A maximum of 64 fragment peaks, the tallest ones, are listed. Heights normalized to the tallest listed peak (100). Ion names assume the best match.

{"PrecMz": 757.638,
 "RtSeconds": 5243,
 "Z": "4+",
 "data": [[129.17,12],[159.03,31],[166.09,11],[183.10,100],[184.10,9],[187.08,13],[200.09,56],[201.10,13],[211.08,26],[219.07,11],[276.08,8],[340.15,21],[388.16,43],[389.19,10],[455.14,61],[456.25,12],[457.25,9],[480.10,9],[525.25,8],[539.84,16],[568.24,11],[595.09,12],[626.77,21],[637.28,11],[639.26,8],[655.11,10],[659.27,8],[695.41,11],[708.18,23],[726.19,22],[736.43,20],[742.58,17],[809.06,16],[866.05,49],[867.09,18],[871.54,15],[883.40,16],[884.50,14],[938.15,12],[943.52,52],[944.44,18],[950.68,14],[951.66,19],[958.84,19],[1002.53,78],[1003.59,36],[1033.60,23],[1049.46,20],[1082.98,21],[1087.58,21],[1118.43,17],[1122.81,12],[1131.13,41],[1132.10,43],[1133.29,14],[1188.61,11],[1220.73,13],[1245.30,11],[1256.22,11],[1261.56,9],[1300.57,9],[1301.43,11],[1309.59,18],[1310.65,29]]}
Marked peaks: 129.17 -> y1-H2O, 159.03 -> imm(W), 183.10 -> b2-NH3, 187.08 -> y2-NH3, 200.09 -> b2, 388.16 -> y4, 389.19 -> y4+i, 525.25 -> y5, 539.84 -> y15(3+), 637.28 -> b6-NH3, 809.06 -> y15(2+), 866.05 -> y16(2+), 883.40 -> y9, 943.52 -> y26(3+), 958.84 -> y17(2+), 1002.53 -> y18(2+), 1087.58 -> y20(2+), 1131.13 -> y21(2+), 1245.30 -> y23(2+), 1261.56 -> y12, 1309.59 -> y24(2+)
Ranked matches:
#1 AQPIEDISAVSWNQQVQHILSSAHPSGK, confident, 99%
Calculated monoisotopic mass: 3026.5210 Da
Share of listed intensity explained: 46%
Precursor neutral mass: 3026.523 Da
Residues whose order the peaks leave open: A1-Q2, P3-I4, D6-I7, A9-V10, Q14-V16, Q17-I19, L20-A23, P25-K28

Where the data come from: The specimen is from Xenopus laevis. Digestion of the proteins employed trypsin. Fragment spectra were generated by HCD and measured on Orbitrap Fusion. Fragments were measured at unit resolution, so match them within 0.5 m/z.